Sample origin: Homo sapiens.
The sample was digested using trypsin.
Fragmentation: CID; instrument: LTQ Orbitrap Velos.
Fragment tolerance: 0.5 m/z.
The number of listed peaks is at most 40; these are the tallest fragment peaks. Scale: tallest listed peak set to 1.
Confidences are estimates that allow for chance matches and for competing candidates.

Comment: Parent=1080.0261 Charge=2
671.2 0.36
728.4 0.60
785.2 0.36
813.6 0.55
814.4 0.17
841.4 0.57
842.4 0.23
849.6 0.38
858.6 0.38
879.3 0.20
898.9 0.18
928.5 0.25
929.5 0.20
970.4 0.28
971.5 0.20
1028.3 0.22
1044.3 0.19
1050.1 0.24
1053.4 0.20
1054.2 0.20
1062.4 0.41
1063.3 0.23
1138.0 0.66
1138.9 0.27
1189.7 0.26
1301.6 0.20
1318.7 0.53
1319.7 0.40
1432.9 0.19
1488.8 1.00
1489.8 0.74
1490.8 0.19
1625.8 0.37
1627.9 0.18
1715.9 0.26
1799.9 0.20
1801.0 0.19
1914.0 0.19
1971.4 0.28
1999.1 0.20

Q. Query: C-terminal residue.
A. That is lysine (K).

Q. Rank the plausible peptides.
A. C[Carbamidomethyl]E[Methyl]VMHGIEDSEATLEVVVK
How sure: 90%
Not ruled out: none found

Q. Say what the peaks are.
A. {"y8": 858.6, "y11": 1189.7, "y12": 1318.7, "y14": 1488.8, "y15": 1625.8, "y15²⁺": 813.6, "y16²⁺": 879.3, "y17²⁺": 928.5, "y18": 1999.1, "b5": 671.2, "b6": 728.4, "b7": 841.4, "b8": 970.4, "b11": 1301.6, "b15": 1715.9, "b17": 1914.0, "b7 M+1": 842.4, "b8 M+1": 971.5, "y12 M+1": 1319.7, "y14 M+1": 1489.8}

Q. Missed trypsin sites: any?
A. No.